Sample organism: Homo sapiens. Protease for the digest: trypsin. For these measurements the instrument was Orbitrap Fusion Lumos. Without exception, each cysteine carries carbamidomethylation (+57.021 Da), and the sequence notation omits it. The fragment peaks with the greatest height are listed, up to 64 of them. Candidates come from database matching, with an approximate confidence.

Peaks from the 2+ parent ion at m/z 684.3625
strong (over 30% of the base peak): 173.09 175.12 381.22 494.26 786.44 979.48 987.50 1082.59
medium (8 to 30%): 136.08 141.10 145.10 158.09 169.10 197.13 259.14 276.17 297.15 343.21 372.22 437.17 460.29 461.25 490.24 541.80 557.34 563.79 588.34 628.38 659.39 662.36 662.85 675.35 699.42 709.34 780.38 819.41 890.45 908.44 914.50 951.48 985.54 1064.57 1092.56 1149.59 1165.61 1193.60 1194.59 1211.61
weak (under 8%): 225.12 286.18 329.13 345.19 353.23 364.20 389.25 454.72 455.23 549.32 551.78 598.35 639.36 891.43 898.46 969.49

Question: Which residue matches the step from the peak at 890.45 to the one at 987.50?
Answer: It works out to 97.05, which fits proline (P) (residue mass 97.05).

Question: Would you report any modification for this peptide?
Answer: Yes, the peptide has cyclisation to pyroglutamate on the N-terminus.

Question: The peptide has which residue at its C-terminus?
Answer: Arginine (R)

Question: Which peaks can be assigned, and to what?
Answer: y1 (175.12), y2 (276.17), y3 (389.25), y4 (460.29), y5 (588.34), y6 (659.39), y7 (819.41), y8 (890.45), y9 (987.50), y9++ (494.26), b2 (225.12), b3 (381.22), b5 (549.32), b6 (709.34), b7 (780.38), b8 (908.44), b8++ (454.72), b9 (979.48), b9++ (490.24), b10 (1092.56), b11 (1193.60), y1-NH3 (158.09), y2-NH3 (259.14), y3-NH3 (372.22), y9-H2O (969.49), y10-NH3++ (563.79), b3-NH3 (364.20), b4-NH3 (461.25), a2 (197.13), a3 (353.23), a9 (951.48), a10 (1064.57), a11 (1165.61), precursor-H2O++ (675.35), internal PA-CO (141.10), internal PA (169.10), internal ALT (286.18), internal PAC (329.13), b8++ M+1 (455.23)

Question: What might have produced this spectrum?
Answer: (-17.03)-QLRPACAQALTR (0.99)